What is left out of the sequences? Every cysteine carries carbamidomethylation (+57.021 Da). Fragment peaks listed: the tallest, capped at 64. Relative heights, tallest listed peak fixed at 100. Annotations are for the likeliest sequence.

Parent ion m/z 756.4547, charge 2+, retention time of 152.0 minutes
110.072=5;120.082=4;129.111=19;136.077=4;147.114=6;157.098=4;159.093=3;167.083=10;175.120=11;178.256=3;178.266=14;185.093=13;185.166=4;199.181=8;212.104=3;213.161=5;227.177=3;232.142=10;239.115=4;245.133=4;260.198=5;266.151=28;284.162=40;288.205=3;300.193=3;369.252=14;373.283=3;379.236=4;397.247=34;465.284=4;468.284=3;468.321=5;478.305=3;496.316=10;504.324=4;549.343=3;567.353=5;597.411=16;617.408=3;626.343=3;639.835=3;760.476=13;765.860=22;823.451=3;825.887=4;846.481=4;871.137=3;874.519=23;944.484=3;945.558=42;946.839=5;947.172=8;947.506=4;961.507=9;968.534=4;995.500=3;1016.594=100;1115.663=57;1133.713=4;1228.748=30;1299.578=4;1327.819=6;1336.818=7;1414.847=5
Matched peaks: y1 +R 175.120, y2 +L 288.205, y5 +PVL 597.411, y6 +Y 760.476, y7 +N 874.519, y8 +A 945.558, y9 +A 1016.594, y10 +V 1115.663, y11 +L 1228.748, y12 +V 1327.819, y13 +S 1414.847, b2 +PS 185.093, b3 +V 284.162, b4 +L 397.247, b5 +V 496.316, b6 +A 567.353, b2-H2O 167.083, b3-H2O 266.151, b4-H2O 379.236, b5-H2O 478.305, b6-H2O 549.343, a2 157.098, a4 369.252, a5 468.321, internal VL-CO 185.166, internal LL-CO 199.181, internal VL 213.161, internal LL 227.177, internal SVL 300.193, immonium Y 136.077
Best match: PSVLVAANYPVLLR
P(correct): 99%
Close rivals: -
Elemental formula: C71H118N18O18
Mass error: +5.1 ppm
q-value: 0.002
Protein match: Phosphate transport system permease protein PstA (pstA, Q2KCV6)
Residues: 90-103
Species: Rhizobium etli
Cleavage: one end was not made by the enzyme

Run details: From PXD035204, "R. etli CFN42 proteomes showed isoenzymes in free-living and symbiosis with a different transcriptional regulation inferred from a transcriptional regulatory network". This one is from Rhizobium etli CFN 42. Experimental condition: strain: CFN42; material: bacteroids from root nodules; setting: symbiosis with Phaseolus vulgaris; time: 18 days post-inoculation. The proteins had been digested by trypsin. Instrument: LTQ (fragmentation by HCD).